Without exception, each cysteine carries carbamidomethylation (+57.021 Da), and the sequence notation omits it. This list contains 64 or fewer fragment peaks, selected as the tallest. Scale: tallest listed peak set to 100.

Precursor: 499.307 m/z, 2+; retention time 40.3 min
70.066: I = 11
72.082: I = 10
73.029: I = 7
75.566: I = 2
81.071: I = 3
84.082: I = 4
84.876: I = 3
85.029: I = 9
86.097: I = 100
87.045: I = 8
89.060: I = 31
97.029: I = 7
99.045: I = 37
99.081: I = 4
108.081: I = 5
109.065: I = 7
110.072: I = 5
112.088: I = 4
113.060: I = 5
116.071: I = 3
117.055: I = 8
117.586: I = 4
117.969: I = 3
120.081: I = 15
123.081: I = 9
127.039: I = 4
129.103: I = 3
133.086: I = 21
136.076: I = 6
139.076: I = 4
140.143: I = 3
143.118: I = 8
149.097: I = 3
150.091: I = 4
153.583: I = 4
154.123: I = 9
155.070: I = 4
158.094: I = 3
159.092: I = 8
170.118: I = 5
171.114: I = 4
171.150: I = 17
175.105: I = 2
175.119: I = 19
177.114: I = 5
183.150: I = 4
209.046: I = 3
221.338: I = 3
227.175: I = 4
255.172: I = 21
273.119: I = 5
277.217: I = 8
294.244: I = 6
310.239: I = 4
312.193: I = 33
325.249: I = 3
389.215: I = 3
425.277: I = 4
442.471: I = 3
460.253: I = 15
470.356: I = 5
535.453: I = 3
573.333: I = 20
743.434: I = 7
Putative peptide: (+27.99)-ILGLLAVDR - 90%
Monoisotopic mass: 996.5968 Da
Explained intensity: 43%
Stretches of unproven order: I1-L2, V7-D8
Ions assigned:
70.066: I = 11 (unknown)
72.082: I = 10 (imm V)
73.029: I = 7 (unknown)
75.566: I = 2 (unknown)
81.071: I = 3 (unknown)
84.082: I = 4 (unknown)
84.876: I = 3 (unknown)
85.029: I = 9 (unknown)
86.097: I = 100 (imm L/I)
87.045: I = 8 (unknown)
89.060: I = 31 (unknown)
97.029: I = 7 (unknown)
99.045: I = 37 (unknown)
99.081: I = 4 (unknown)
108.081: I = 5 (unknown)
109.065: I = 7 (unknown)
110.072: I = 5 (unknown)
112.088: I = 4 (imm R-NH3)
113.060: I = 5 (unknown)
116.071: I = 3 (unknown)
117.055: I = 8 (unknown)
117.586: I = 4 (unknown)
117.969: I = 3 (unknown)
120.081: I = 15 (unknown)
123.081: I = 9 (unknown)
127.039: I = 4 (unknown)
129.103: I = 3 (unknown)
133.086: I = 21 (unknown)
136.076: I = 6 (unknown)
139.076: I = 4 (unknown)
140.143: I = 3 (unknown)
143.118: I = 8 (int LG-CO)
149.097: I = 3 (unknown)
150.091: I = 4 (unknown)
153.583: I = 4 (unknown)
154.123: I = 9 (unknown)
155.070: I = 4 (unknown)
158.094: I = 3 (y1-NH3+)
159.092: I = 8 (unknown)
170.118: I = 5 (unknown)
171.114: I = 4 (int LG)
171.150: I = 17 (unknown)
175.105: I = 2 (unknown)
175.119: I = 19 (y1+)
177.114: I = 5 (unknown)
183.150: I = 4 (unknown)
209.046: I = 3 (unknown)
221.338: I = 3 (unknown)
227.175: I = 4 (a2+)
255.172: I = 21 (b2+)
273.119: I = 5 (y2-NH3+)
277.217: I = 8 (unknown)
294.244: I = 6 (unknown)
310.239: I = 4 (unknown)
312.193: I = 33 (b3+)
325.249: I = 3 (unknown)
389.215: I = 3 (y3+)
425.277: I = 4 (b4+)
442.471: I = 3 (unknown)
460.253: I = 15 (y4+)
470.356: I = 5 (unknown)
535.453: I = 3 (unknown)
573.333: I = 20 (y5+)
743.434: I = 7 (unknown)

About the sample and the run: The sample was prepared from Nitrospira moscoviensis. Sample details: strain: M-1; genome: NZ_CP011801.1; material: cells; medium: NOB mineral salts medium with nitrite; setting: membrane bioreactor, steady state; extract: membrane protein fraction (DDM solubilised). The digesting enzyme was trypsin. Acquisition was done on Q Exactive.